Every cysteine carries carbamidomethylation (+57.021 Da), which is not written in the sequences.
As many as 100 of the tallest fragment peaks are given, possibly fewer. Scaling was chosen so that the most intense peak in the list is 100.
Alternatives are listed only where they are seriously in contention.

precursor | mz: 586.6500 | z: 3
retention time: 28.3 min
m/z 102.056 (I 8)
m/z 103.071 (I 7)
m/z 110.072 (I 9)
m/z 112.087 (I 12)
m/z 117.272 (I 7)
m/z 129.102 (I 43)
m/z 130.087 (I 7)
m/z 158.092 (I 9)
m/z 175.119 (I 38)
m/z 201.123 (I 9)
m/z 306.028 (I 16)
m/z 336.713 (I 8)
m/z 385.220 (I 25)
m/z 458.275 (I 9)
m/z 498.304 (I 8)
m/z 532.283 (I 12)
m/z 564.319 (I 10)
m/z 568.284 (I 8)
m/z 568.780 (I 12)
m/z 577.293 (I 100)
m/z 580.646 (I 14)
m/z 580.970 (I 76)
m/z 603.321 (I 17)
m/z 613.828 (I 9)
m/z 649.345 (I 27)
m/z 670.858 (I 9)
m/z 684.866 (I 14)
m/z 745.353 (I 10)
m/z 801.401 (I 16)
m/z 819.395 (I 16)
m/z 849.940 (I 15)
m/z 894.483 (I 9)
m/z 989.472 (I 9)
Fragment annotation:
E immonium	102.056
R-NH3 immonium	112.087
y1-NH3	158.092
y1	175.119
int LS	201.123
b6^2	385.220
b4	498.304
y5	532.283
precursor-H2O^3	580.646
precursor-NH3^3	580.970
y6	603.321
b11^2	613.828
b12^2	649.345
b13^2	684.866
y8	819.395
Interpretation: RIVERDGLSEAAAQSR, 90%
Modified residues: none; Error: +5.8 ppm; Share of listed intensity explained: 49%; Organism: Homo sapiens; Neutral mass: 1756.928 Da; Stretches of unproven order: R1-E4, R5-D6, G7-L8, S9-E10, Q14-S15

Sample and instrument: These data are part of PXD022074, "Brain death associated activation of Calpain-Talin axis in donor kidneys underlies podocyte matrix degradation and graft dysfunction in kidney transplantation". The sample comes from Homo sapiens. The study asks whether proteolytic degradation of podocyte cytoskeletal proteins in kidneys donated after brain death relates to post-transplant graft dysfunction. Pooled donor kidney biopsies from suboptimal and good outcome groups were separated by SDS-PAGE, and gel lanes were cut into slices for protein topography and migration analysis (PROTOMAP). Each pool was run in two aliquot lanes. Experimental condition: run type: fraction series; material: kidney cortex biopsy, pooled; fraction: gel slice 12. Protease: trypsin. Note that the instrument was Q Exactive HF.